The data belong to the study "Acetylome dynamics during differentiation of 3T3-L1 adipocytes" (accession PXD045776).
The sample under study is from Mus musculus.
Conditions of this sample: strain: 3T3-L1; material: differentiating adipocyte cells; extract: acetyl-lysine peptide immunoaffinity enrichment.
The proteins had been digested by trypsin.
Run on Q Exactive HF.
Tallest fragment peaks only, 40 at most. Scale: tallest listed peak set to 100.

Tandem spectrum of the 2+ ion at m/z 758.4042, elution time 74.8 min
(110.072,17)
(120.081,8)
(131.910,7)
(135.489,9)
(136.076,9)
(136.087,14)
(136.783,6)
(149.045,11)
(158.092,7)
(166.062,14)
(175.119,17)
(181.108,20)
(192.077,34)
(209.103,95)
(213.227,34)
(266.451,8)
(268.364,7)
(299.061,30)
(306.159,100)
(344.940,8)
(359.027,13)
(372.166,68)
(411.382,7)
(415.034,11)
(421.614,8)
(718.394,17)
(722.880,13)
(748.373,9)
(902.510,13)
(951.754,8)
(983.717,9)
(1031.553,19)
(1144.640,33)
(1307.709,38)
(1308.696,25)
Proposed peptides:
  AHYLEK(+56.03)ALLDMR	90%
Elemental formula: C68H110N18O19S
From protein: Carnitine O-acetyltransferase (Crat, P47934)
Cleavage: one end was not made by the enzyme
What each peak is:
  175.119 y1
  306.159 y2
  718.394 y6
  902.510 y7
  1031.553 y8
  1144.640 y9
  1307.709 y10
  722.880 y11^2+
  209.103 b2
  372.166 b3
  158.092 y1-NH3
  181.108 a2
  110.072 imm(H)
  136.076 imm(Y)